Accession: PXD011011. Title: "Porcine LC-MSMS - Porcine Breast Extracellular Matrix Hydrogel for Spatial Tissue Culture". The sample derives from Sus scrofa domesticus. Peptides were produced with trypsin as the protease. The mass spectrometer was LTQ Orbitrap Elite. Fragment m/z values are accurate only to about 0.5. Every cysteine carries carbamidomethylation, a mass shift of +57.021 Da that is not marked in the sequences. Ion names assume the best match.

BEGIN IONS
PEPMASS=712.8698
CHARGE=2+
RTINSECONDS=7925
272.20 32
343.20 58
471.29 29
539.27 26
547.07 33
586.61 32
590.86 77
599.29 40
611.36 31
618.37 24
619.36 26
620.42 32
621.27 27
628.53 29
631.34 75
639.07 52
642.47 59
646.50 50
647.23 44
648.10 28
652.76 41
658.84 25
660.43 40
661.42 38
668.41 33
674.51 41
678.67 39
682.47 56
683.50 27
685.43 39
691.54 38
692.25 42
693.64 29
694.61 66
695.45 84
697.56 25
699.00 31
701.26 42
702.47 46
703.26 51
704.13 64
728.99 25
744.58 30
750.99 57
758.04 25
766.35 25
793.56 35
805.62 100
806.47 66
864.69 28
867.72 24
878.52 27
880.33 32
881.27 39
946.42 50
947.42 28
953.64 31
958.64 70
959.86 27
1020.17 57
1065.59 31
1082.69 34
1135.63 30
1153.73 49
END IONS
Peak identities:
  272.20 y2 +PR
  343.20 y3 +A
  642.47 y5 +WI
  805.62 y6 +Y
  620.42 b6
  1082.69 b9 +YWI
  1153.73 b10 +A
  766.35 b7-NH3
  704.13 precursor-H2O^2
  806.47 y6 13C
Top candidate: ANSFTVYWIAPR (prob. 35%)
Precursor neutral mass: 1423.725 Da